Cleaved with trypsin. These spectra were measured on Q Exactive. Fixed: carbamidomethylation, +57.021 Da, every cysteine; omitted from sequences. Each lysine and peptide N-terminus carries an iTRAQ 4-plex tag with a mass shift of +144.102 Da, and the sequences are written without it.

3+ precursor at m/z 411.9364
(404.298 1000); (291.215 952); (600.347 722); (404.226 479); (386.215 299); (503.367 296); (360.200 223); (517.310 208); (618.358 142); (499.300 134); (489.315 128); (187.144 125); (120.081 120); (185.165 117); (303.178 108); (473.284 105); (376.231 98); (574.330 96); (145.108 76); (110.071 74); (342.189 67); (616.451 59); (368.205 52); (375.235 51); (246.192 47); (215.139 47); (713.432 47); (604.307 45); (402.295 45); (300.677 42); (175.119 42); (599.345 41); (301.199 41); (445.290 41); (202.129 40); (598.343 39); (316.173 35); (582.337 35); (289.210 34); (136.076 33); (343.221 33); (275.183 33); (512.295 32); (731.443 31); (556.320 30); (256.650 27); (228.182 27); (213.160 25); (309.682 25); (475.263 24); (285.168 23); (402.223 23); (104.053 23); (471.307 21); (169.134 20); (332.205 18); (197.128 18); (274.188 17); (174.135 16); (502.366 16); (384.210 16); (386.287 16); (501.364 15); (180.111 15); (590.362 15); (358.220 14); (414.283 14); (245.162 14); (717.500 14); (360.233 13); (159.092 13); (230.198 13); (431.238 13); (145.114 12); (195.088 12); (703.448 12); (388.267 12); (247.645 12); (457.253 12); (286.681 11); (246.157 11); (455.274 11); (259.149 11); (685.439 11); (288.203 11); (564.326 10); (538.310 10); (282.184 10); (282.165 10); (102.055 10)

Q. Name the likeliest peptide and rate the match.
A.
1. GTTITLVLK [99%]

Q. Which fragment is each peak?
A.
145.108 cleaved tag
174.135 a1
185.165 LV-CO internal
187.144 TI-CO internal
197.128 TI-H2O internal
202.129 b1
213.160 LV internal
215.139 TI internal
274.188 y1-NH3
275.183 a2
285.168 b2-H2O
291.215 y1
303.178 b2
376.231 a3
386.215 b3-H2O
386.287 y2-H2O
404.226 b3
404.298 y2
489.315 a4
499.300 b4-H2O
503.367 y3
517.310 b4
590.362 a5
600.347 b5-H2O
616.451 y4
618.358 b5
703.448 a6
713.432 b6-H2O
717.500 y5
731.443 b6

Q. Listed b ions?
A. b1, b2, b3, b4, b5 and b6.

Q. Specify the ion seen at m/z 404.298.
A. The m/z 404.298 peak is y2, meaning the last 2 residues (LK), charge 1+.